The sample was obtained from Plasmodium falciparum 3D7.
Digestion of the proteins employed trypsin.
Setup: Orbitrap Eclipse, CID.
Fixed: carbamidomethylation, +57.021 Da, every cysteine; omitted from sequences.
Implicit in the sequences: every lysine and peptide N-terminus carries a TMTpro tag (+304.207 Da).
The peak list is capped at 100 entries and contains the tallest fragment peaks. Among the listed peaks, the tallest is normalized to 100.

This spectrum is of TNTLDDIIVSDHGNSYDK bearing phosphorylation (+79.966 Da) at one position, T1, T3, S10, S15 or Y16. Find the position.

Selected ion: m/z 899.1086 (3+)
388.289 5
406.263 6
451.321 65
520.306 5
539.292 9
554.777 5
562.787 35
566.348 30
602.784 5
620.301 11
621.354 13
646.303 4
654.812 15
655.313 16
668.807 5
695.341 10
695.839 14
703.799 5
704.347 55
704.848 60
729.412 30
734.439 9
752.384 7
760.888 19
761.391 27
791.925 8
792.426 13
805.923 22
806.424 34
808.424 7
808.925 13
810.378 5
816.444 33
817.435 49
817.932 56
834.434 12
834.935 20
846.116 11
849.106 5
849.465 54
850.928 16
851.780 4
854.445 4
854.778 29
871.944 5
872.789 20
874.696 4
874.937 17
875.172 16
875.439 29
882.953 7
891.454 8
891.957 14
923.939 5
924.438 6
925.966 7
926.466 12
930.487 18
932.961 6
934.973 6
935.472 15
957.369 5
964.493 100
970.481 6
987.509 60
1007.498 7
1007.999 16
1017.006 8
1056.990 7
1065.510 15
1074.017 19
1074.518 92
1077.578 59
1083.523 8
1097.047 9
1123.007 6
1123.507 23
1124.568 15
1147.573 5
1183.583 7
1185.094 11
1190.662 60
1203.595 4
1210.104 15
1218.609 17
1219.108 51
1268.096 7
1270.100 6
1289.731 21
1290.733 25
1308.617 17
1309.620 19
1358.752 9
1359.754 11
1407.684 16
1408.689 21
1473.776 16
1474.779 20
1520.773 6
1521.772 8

Ion(s) y7²⁺ at 562.787, y4 at 816.444 and y6 at 987.509: match for S10, no match for S15. Fits S10, not Y16: y7²⁺ at 562.787, y4 at 816.444 and y6 at 987.509. Judged by b6 at 964.493, b7 at 1077.578 and b8 at 1190.662, the fit is to S10 and not to T3. Modified at S10: TNTLDDIIVS[+79.9663]DHGNSYDK.

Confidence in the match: secure
Annotated peaks:
406.263,b1
451.321,y1
520.306,b2
562.787,y7²⁺
566.348,y2
620.301,y8²⁺
621.354,b3
654.812,y9-H3PO4²⁺
655.313,y9-H3PO4²⁺ M+1
703.799,y9²⁺
704.347,y10-H3PO4²⁺
704.848,y10-H3PO4²⁺ M+1
729.412,y3
734.439,b4
760.888,y11-H3PO4²⁺
761.391,y11-H3PO4²⁺ M+1
805.923,b12-H3PO4²⁺
806.424,b12-H3PO4²⁺ M+1
816.444,y4
817.435,y12-H3PO4²⁺
817.932,y12-H3PO4²⁺ M+1
834.434,b13-H3PO4²⁺
834.935,b13-H3PO4²⁺ M+1
849.465,b5
874.937,y13-H3PO4²⁺
875.439,y13-H3PO4²⁺ M+1
891.454,b14-H3PO4²⁺
891.957,b14-H3PO4²⁺ M+1
923.939,y13²⁺
924.438,y13²⁺ M+1
930.487,y5
934.973,b15-H3PO4²⁺
964.493,b6
970.481,y6-NH3
987.509,y6
1074.017,b17-H3PO4²⁺
1077.578,b7
1123.007,b17²⁺
1124.568,y7
1190.662,b8
1289.731,b9
1290.733,b9 M+1
1308.617,y9-H3PO4
1309.620,y9-H3PO4 M+1
1358.752,b10-H3PO4
1359.754,b10-H3PO4 M+1
1407.684,y10-H3PO4
1408.689,y10-H3PO4 M+1
1473.776,b11-H3PO4
1474.779,b11-H3PO4 M+1
1520.773,y11-H3PO4
1521.772,y11-H3PO4 M+1